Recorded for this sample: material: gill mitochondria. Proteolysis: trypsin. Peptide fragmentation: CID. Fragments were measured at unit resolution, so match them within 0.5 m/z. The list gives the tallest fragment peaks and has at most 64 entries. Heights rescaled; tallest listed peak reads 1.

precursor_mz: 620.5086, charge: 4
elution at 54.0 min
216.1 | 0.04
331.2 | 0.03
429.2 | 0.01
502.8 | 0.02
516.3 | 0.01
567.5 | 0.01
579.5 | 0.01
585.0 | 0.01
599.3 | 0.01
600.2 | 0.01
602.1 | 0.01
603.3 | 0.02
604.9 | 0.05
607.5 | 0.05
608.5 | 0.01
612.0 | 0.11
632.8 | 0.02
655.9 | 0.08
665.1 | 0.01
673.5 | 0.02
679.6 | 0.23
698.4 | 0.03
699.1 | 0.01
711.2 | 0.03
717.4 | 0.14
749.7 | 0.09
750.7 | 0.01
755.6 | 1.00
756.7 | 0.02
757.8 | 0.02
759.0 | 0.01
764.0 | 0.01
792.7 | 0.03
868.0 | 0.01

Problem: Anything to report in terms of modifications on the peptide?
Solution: No, none to report.

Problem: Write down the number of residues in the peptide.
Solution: Its length is 22 residues.

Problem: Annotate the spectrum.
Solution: 755.6 (y20^3), 679.6 (y18^3), 717.4 (a7 or y19^3), 749.7 (y20-H2O^3 or y20-NH3^3), 655.9 (y17^3), 216.1 (b2), 331.2 (b3), 698.4 (y12^2), 502.8 (y9^2)

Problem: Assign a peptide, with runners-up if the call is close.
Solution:
#1 SQDLATEHAMMMEFGDSDHNGR: 99%

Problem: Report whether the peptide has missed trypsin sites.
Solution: Missed sites: 0.

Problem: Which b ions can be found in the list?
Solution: b2 and b3.

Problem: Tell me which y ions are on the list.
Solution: y9, y12, y17, y18 and y20.